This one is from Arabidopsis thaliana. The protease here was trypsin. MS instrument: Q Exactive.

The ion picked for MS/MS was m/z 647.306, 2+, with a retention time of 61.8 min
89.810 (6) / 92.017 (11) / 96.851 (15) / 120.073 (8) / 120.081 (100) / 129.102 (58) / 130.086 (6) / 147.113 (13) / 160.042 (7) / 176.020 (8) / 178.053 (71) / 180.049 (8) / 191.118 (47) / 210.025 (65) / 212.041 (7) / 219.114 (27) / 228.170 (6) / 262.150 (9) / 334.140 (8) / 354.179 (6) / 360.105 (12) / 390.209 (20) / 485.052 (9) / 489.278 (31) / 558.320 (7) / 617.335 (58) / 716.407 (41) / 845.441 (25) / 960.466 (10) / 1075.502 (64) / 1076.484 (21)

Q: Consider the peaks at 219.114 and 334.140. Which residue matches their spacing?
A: The distance between the peaks is 115.026, which fits the residue mass of aspartate (D), 115.027.

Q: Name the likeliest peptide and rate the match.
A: FADDEVQVQSR - very strong, 99%

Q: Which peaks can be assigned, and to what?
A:
| m/z | ion |
|---|---|
| 120.081 | immonium F |
| 191.118 | a2 |
| 219.114 | b2 |
| 262.150 | y2 |
| 334.140 | b3 |
| 360.105 | internal DDE |
| 390.209 | y3 |
| 489.278 | y4 |
| 617.335 | y5 |
| 716.407 | y6 |
| 845.441 | y7 |
| 960.466 | y8 |
| 1075.502 | y9 |

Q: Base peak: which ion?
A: That peak, m/z 120.081, is immonium F: the immonium ion of phenylalanine.

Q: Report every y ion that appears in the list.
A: y2, y3, y4, y5, y6, y7, y8 and y9.